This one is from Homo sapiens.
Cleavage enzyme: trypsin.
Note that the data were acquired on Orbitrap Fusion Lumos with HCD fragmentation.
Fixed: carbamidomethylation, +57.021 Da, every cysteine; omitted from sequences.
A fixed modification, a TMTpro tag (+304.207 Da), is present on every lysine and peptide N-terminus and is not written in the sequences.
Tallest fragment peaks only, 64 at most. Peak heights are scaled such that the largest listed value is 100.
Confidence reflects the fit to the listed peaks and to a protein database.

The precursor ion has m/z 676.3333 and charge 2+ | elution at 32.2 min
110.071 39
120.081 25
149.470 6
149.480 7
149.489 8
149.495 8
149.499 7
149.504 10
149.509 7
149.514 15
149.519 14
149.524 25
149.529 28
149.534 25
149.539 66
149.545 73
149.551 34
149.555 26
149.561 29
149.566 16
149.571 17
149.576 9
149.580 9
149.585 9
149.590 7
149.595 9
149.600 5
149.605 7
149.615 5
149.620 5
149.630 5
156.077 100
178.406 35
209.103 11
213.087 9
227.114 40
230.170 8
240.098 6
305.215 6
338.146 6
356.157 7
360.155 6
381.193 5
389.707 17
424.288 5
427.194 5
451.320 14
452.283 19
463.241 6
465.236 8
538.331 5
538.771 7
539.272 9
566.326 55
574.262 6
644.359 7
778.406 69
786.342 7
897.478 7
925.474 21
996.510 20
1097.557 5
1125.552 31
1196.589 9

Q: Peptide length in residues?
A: Length: 9 residues.

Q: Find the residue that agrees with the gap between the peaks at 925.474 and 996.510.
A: Gap: 71.036 | Match: alanine (A) | Residue mass: 71.037

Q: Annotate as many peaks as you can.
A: 156.077 [y1] | 778.406 [b4] | 566.326 [b2] | 227.114 [y2] | 110.071 [H immonium] | 1125.552 [b7] | 120.081 [F immonium] | 925.474 [b5] | 996.510 [b6] | 452.283 [b1] | 209.103 [y2-H2O] | 213.087 [internal PD] | 1196.589 [b8] | 356.157 [y3] | 897.478 [a5] | 786.342 [y7] | 338.146 [y3-H2O] | 360.155 [internal PDF] | 574.262 [y5] | 305.215 [whole tag] | 424.288 [a1] | 427.194 [y4] | 1097.557 [a7] | 538.331 [a2]

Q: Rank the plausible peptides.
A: FNPDFAEAH - 99%

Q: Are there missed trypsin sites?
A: The peptide contains none.

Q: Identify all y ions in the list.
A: y1, y2, y3, y4, y5 and y7.